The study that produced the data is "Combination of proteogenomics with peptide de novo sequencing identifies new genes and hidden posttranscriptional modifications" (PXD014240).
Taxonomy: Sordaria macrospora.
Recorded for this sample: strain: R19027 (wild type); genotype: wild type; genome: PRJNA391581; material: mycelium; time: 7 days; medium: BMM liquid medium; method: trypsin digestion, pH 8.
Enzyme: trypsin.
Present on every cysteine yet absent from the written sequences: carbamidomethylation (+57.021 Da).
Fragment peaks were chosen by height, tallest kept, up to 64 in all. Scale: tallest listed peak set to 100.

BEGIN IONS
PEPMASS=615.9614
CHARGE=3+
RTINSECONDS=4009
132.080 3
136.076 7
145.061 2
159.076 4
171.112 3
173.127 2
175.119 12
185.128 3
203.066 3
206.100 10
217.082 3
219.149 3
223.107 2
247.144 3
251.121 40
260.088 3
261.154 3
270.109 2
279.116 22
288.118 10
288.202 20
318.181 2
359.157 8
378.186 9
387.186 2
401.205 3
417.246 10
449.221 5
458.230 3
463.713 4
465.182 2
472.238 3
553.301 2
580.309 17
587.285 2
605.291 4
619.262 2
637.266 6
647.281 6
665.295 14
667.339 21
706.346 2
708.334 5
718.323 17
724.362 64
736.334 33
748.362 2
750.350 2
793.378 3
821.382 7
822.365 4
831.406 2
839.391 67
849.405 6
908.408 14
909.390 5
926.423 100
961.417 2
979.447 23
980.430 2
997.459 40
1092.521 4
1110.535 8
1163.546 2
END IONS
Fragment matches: y8 = 926.423 | y7 = 839.391 | y6 = 724.362 | y9 = 997.459 | a2 = 251.121 | b7 = 736.334 | y9-18 = 979.447 | b2 = 279.116 | y5 = 667.339 | y2 = 288.202 | b7-18 = 718.323 | y4 = 580.309 | y8-18 = 908.408 | b6 = 665.295 | y1 = 175.119 | y3 = 417.246 | internal-ATD = 288.118 | b3 = 378.186 | y10 = 1110.535 | internal-ATDA = 359.157 | y7-18 = 821.382 | imm. Y = 136.076 | b8 = 849.405 | b6-18 = 647.281 | b4 = 449.221 | y8-17 = 909.390 | a7 = 708.334 | y8(2+) = 463.713 | y7-17 = 822.365 | internal-AS = 159.076 | y10-18 = 1092.521 | internal-SN(deam) = 203.066 | internal-AL = 185.128 | internal-TDAL = 401.205 | internal-FV-28 = 219.149 | internal-SN(deam)G = 260.088 | internal-VA = 171.112 | internal-FV = 247.144 | internal-TD = 217.082 | y9-17 = 980.430 | b8-18 = 831.406 | internal-GS = 145.061 | internal-VATD = 387.186 | y6-18 = 706.346 | internal-ATD-18 = 270.109 | internal-FVA = 318.181
ID: MFVATDALASN(deam)GSYEIR
Confidence: high, 99%
Molecular formula: C80H124N20O28S
Monoisotopic mass: 1844.8615 Da
Mass error: +0.5 ppm
Explained intensity: 92%
Backbone bonds with an ion: 14 of 16
Protein's organism: Sordaria macrospora
Measured neutral mass: 1844.862 Da